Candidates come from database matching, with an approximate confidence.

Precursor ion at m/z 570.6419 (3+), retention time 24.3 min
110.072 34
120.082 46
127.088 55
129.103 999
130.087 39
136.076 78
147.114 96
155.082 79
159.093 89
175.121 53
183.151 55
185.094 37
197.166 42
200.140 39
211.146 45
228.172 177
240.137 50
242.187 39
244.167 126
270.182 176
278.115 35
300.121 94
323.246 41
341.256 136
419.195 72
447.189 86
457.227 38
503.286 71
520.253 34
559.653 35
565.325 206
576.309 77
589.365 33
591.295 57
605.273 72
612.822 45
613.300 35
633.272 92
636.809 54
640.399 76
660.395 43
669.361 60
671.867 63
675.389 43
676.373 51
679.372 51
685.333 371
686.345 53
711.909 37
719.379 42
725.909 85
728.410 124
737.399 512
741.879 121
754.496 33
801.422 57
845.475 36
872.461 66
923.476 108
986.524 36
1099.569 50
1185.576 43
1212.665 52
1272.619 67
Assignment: VKLPSDFWPHGEVAK [0.99]
Mods: none
Formula: C81H120N20O21
Theoretical neutral mass: 1708.8937 Da
Explained intensity: 59%
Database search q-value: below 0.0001
From protein: Alkyl hydroperoxide reductase subunit C-like protein (DEACI_2632, A0A8S0X5W7)
Location: 91-105
Species: Acididesulfobacillus acetoxydans
Annotation: y(1)-H2O 129.103, y(7) 737.399, y(12)²⁺ 685.333, b(2) 228.172, b(3) 341.256, y(13)²⁺ 741.879, y(8) 923.476, y(1) 147.114, internal PSD 300.121, internal PSDFW 633.272, imm(W) 159.093, internal PSDF 447.189, y(5) 503.286, y(11) 1272.619, internal PHGEVA 591.295, y(11)²⁺ 636.809, imm(F) 120.082, b(2)-NH3 211.146, y(10) 1185.576, b(3)-H2O 323.246, y(2)-H2O 200.140, y(1)-NH3 130.087, y(12)³⁺ 457.227, imm(H) 110.072, internal PHGEV 520.253

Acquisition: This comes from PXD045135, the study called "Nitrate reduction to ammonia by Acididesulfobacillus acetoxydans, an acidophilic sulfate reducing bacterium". organism=Acididesulfobacillus acetoxydans. Recorded for this sample: strain: DSM 29876; material: cells; medium: anoxic basal medium with glycerol and yeast extract; time: mid-exponential phase; treatment: nitrate as electron acceptor (20 mM nitrate). Cleaved with trypsin. MS2 spectra: HCD, acquired on Orbitrap Exploris 480.